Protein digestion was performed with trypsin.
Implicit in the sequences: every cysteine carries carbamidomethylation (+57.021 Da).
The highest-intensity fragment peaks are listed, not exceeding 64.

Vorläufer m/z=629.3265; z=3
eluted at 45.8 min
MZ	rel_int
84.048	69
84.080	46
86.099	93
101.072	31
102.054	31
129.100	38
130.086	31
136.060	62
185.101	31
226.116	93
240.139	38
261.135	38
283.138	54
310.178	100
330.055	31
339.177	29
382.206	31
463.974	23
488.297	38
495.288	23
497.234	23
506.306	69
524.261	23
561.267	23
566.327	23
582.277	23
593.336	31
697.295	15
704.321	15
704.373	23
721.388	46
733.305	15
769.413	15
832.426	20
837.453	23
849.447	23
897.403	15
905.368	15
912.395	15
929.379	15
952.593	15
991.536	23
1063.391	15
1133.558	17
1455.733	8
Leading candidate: DGVPQGVIEAAQQSPVYK [strong]
Elemental formula: C83H132N22O28
Cleavages seen: 7 of 17
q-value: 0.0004
Assignments: 84.080 imm. K-NH3; 86.099 imm. L/I; 101.072 imm. Q; 102.054 imm. E; 129.100 y1-H2O; 130.086 y1-NH3; 283.138 int(PQG); 310.178 y2; 382.206 int(GVPQ); 488.297 y4-H2O; 497.234 b5; 506.306 y4; 593.336 y5; 704.373 y6-NH3; 721.388 y6; 832.426 y7-NH3; 849.447 y7; 991.536 y9